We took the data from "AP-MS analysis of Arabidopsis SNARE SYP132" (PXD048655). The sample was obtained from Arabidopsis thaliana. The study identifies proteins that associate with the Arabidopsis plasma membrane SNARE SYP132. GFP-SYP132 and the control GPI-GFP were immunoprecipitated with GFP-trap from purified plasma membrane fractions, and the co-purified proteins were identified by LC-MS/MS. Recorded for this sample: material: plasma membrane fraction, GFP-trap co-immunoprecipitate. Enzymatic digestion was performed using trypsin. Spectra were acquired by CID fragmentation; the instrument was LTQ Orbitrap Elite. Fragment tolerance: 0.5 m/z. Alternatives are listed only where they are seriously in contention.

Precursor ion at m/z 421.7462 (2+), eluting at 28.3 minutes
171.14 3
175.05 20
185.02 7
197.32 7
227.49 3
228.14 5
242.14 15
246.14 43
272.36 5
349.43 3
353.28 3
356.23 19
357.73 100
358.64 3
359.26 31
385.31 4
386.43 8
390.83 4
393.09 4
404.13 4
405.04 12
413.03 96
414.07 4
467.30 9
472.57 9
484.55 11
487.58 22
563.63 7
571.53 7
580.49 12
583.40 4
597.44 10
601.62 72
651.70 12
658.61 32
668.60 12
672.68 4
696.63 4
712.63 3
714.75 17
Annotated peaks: 175.05 -> y(1) +R | 246.14 -> y(2) +A | 359.26 -> y(3) +L | 487.58 -> y(4) +Q | 601.62 -> y(5) +N | 714.75 -> y(6) +L | 357.73 -> y(6)++ | 242.14 -> b(3) +GAL | 356.23 -> b(4) +N | 484.55 -> b(5) +Q | 597.44 -> b(6) +L | 668.60 -> b(7) +A | 228.14 -> y(2)-H2O | 583.40 -> y(5)-H2O | 467.30 -> b(5)-NH3 | 580.49 -> b(6)-NH3 | 413.03 -> parent-H2O++
Best match: GALNQLAR, probability 99%
PTMs: none | Molecular formula: C35H63N13O11 | Theoretical neutral mass: 841.4770 Da | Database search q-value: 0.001